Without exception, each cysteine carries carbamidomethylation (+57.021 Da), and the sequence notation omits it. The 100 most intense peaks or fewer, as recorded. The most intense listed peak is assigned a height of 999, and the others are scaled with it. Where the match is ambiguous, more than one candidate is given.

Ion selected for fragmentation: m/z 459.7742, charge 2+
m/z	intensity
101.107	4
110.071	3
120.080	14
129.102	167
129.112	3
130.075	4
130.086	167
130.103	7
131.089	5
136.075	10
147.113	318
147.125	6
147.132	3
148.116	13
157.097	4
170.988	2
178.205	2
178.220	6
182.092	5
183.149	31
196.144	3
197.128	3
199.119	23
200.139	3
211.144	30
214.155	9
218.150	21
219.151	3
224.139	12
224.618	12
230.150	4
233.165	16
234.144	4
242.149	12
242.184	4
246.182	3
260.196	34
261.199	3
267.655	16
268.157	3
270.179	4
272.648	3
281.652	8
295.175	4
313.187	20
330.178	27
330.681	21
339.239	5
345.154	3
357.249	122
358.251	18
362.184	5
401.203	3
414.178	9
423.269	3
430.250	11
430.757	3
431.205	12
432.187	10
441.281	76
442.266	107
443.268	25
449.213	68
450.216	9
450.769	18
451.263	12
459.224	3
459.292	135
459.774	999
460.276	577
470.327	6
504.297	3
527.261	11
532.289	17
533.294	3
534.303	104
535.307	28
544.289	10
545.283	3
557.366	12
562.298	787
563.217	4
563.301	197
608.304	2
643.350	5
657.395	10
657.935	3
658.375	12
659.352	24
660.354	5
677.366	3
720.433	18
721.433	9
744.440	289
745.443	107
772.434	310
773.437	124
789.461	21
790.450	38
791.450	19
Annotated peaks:
147.113 → y1 +K
260.196 → y2 +L
357.249 → y3 +P
557.366 → y5 +SL
720.433 → y6 +Y
199.119 → b1 +(ac)-R
362.184 → b2 +Y
449.213 → b3 +S
562.298 → b4 +L
281.652 → b4(2+)
659.352 → b5 +P
330.178 → b5(2+)
772.434 → b6 +L
129.102 → y1-18
130.086 → y1-17
242.184 → y2-18
339.239 → y3-18
270.179 → y5-18(2+)
345.154 → b2-17
431.205 → b3-18
432.187 → b3-17
544.289 → b4-18
272.648 → b4-18(2+)
534.303 → a4
744.440 → a6
450.769 → p-18(2+)
451.263 → p-17(2+)
459.774 → p(2+)
183.149 → internal-LP-28
211.144 → internal-LP
101.107 → immonium K
129.112 → immonium R
136.075 → immonium Y
131.089 → y1-17 isotope
148.116 → y1 isotope
261.199 → y2 isotope
330.681 → b5(2+) isotope
358.251 → y3 isotope
450.216 → b3 isotope
460.276 → p(2+) isotope
535.307 → a4 isotope
563.301 → b4 isotope
660.354 → b5 isotope
721.433 → y6 isotope
745.443 → a6 isotope
773.437 → b6 isotope
Hits:
#1 (ac)-RYSLPLK, 85%
#2 none of these, 15%
Modifications: acetylation on the N-terminus | Molecular formula: C43H71N11O11 | Monoisotopic mass: 917.5335 Da | Precursor mass error: +0.4 ppm | Intensity explained: 87% | Backbone bonds with an ion: 6 of 6 | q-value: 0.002

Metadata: Synthetic tryptic peptides representing human proteins were made in pools of about 1,000 peptides and measured by LC-MS/MS. Runs differ by peptide pool and by fragmentation method (HCD, CID, ETD, EThCD), to build a spectral library for deep-learning spectrum prediction. The sample: run type: standard; material: synthetic tryptic peptide pool. The fragmentation method was HCD, and the measurements were made on Orbitrap Fusion ETD. The sample consists of synthetic peptides.